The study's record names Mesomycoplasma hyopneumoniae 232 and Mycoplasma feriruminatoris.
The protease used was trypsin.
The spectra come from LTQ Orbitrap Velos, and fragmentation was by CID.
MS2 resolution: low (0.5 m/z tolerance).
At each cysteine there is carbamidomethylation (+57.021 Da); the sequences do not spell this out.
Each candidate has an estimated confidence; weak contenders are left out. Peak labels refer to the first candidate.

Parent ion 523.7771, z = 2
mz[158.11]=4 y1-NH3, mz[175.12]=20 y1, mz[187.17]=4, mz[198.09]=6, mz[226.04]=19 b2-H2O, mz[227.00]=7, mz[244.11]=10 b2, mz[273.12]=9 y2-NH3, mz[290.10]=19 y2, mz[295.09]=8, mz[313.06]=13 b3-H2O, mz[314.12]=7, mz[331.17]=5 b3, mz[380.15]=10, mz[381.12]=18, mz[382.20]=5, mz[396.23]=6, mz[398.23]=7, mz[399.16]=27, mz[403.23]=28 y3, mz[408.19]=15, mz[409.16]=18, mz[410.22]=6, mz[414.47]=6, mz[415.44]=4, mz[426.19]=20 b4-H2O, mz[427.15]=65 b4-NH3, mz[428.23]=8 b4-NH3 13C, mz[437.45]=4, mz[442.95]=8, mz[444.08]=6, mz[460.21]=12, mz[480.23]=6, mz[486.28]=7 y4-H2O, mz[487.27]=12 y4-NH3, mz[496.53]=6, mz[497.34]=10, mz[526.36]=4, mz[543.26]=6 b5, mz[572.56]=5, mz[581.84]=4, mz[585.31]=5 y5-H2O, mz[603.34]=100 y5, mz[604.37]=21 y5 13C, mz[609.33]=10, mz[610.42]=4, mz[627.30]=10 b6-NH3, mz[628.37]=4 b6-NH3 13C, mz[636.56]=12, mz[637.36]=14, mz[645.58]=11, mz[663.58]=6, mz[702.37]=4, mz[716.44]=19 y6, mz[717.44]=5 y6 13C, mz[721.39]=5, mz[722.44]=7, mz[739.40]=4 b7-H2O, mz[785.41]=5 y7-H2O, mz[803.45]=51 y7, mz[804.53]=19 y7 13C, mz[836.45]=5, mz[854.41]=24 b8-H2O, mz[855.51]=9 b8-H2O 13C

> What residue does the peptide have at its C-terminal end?
R (arginine).

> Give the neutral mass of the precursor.
Computed: 1045.540 Da. Method: (m/z − 1.00728) × 2.

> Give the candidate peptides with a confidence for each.
QDSLVTIDR (0.99)

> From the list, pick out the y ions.
y1, y2, y3, y5, y6 and y7.